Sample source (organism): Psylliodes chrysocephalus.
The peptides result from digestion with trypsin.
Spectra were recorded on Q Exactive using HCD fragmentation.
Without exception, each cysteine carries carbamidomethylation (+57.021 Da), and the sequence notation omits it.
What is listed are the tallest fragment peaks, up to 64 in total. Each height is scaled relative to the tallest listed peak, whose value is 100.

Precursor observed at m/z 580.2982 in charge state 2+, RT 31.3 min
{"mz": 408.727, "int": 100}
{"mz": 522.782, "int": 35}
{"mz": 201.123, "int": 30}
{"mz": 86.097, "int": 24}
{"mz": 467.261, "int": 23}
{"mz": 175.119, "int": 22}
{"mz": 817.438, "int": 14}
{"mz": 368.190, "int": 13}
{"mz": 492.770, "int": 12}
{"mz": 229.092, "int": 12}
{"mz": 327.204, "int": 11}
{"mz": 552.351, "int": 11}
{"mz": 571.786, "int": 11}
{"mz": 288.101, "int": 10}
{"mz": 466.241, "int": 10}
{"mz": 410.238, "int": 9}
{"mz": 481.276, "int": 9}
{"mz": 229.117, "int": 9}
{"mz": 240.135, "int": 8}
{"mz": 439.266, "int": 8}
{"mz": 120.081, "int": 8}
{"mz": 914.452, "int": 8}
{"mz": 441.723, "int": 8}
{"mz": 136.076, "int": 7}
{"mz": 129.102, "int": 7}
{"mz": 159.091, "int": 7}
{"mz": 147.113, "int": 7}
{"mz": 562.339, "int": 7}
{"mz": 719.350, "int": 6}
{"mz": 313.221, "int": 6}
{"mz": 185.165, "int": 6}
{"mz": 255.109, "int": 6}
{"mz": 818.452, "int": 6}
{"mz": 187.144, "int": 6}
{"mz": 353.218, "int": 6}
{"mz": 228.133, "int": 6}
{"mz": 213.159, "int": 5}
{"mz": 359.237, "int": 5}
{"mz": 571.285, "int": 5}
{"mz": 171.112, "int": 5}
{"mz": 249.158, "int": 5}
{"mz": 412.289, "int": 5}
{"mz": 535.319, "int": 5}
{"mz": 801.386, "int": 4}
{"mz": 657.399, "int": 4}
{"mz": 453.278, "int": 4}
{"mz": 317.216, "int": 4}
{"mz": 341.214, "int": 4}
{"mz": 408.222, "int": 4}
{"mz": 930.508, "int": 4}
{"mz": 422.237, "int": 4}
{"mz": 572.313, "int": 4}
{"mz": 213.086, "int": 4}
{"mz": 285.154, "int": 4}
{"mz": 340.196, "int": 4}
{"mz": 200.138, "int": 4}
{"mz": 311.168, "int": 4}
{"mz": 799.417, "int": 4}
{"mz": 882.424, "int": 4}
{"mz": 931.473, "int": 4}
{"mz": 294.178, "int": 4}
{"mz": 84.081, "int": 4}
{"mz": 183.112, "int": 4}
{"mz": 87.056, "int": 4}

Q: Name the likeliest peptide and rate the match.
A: DIDGWEIRR (high, 90%)

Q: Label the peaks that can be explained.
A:
Imm-L/I	86.097
Imm-W	159.091
y1	175.119
a2	201.123
b2	229.117
y6(2+)	408.727
y7(2+)	466.241
y8(2+)	522.782
parent-H2O(2+)	571.285
parent-NH3(2+)	571.786
y6-NH3	799.417
y7-NH3	914.452
y7	931.473

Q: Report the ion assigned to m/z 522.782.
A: At m/z 522.782: y8(2+), corresponding to the last 8 residues (IDGWEIRR), charge 2+.